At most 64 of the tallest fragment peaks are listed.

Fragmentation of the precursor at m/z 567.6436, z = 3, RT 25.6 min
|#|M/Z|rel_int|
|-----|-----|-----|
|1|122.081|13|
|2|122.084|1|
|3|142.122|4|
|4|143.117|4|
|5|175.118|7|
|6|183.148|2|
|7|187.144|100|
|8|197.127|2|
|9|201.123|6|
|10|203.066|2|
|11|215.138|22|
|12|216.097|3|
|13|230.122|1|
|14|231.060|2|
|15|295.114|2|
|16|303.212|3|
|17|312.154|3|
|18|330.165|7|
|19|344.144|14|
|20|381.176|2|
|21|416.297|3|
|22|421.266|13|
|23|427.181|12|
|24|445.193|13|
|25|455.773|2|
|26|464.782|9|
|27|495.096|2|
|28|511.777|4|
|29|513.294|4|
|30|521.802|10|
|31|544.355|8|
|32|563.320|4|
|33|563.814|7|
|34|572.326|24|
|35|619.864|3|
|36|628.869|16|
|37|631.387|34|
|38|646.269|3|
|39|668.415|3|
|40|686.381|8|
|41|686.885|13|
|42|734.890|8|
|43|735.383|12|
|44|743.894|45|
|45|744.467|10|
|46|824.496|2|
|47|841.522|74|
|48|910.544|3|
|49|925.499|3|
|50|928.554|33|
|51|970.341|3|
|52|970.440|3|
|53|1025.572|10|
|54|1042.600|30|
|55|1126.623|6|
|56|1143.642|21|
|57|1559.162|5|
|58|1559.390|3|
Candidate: TLDDLTNSPISQLKR, probability 0.99
Chemical formula: C72H125N21O26; Calculated monoisotopic mass: 1699.9105 Da; Bonds covered: 13 of 14; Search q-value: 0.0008; Protein: Clathrin heavy chain (SS50377_14164, V6LQ88); Protein's organism: Spironucleus salmonicida; Precursor neutral mass: 1699.909 Da; Order taken from the database: T1-L2
Annotated peaks: {"187.144": "a2", "841.522": "y7", "743.894": "y13^2", "631.387": "y5", "928.554": "y8", "1042.600": "y9", "572.326": "y10^2", "215.138": "b2", "1143.642": "y10", "628.869": "y11^2", "344.144": "internal LDD", "445.193": "b4", "421.266": "y7^2", "735.383": "y13-NH3^2", "427.181": "b4-H2O", "744.467": "y6", "521.802": "y9^2", "1025.572": "y9-NH3", "464.782": "y8^2", "734.890": "y13-H2O^2", "544.355": "y4", "686.381": "y12^2", "563.814": "y10-NH3^2", "175.118": "y1", "330.165": "b3", "1126.623": "y10-NH3", "201.123": "internal IS", "563.320": "y10-H2O^2", "513.294": "y9-NH3^2", "312.154": "b3-H2O", "216.097": "internal TN", "303.212": "y2", "910.544": "y8-H2O", "416.297": "y3", "619.864": "y11-H2O^2", "197.127": "b2-H2O", "824.496": "y7-NH3", "231.060": "internal DD", "455.773": "y8-H2O^2", "203.066": "internal DD-CO"}

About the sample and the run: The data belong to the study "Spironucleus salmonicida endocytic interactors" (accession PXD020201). In terms of species, the sample is from Spironucleus salmonicida. Native anti-HA co-immunoprecipitation from wild-type and HA-CHC transgenic S. salmonicida trophozoites without cross-linking; SDS-PAGE, Instant blue staining, in-gel trypsin digestion; label-free LC-MS/MS on Orbitrap Fusion Lumos; Scaffold spectral-count filtering. Sample conditions: extract: native anti-HA co-immunoprecipitation eluate. Peptides were produced with trypsin as the protease. Source instrument: Orbitrap Fusion Lumos.